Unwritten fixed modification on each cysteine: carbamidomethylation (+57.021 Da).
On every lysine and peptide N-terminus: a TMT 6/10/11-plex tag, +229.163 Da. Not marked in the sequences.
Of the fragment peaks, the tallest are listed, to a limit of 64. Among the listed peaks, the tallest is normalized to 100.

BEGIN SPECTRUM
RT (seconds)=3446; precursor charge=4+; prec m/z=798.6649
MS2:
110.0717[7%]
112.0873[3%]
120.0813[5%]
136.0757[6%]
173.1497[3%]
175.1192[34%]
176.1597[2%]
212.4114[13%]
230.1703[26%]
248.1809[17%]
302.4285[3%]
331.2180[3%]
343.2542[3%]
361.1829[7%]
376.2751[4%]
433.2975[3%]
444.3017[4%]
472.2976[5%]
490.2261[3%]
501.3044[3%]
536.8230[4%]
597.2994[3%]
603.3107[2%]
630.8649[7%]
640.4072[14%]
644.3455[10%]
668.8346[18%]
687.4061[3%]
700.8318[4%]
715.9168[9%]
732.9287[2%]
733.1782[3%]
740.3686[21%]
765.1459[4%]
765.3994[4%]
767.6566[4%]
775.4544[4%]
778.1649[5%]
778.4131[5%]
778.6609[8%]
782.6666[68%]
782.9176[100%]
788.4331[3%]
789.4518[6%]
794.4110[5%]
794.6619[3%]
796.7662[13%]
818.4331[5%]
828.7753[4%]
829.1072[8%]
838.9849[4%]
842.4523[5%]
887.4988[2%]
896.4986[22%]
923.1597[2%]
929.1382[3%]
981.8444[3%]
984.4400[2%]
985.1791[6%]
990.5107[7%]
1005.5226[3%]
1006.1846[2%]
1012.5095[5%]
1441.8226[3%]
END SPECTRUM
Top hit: LEGDKASTLGFVDLM[+15.9949]REDHIEADR
Probability correct: 0.99
Modifications: oxidation on M15
Elemental formula: C131[13C]8H225N35[15N]2O46S
Precursor error: -0.9 ppm
Intensity explained: 68%
Bond coverage: 17 of 23
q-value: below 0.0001
Taxon: Synechococcus elongatus
Peak labels: 110.0717 imm. H | 112.0873 imm. R-NH3 | 120.0813 imm. F | 175.1192 y1 | 230.1703 whole tag | 343.2542 b1 | 361.1829 y3 | 444.3017 a2 | 472.2976 b2 | 490.2261 y4 | 501.3044 b5 2+ | 536.8230 b6 2+ | 603.3107 y5 | 630.8649 b8 2+ | 644.3455 b4 | 668.8346 y11-CH4SO 2+ | 687.4061 b9 2+ | 700.8318 y11 2+ | 715.9168 b10 2+ | 740.3686 y6 | 782.6666 parent-CH4SO 4+ | 782.9176 parent-CH4SO 4+ M+1 | 789.4518 b11 2+ | 794.4110 parent-NH3 4+ | 794.6619 parent-NH3 4+ M+1 | 838.9849 b12 2+ | 887.4988 b13-H2O 2+ | 896.4986 b13 2+ | 984.4400 y8

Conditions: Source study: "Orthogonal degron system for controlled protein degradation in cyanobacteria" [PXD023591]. Sample: Synechococcus elongatus PCC 7942 = FACHB-805. Sample conditions: strain: PCC 7942; method: TMT labelling, nanoLC-MS/MS Q Exactive HF-X, HCD DDA; mixed conditions: uninduced, 2 h induced, 4 h induced degron system (3 replicates each). Proteins were cut into peptides with trypsin.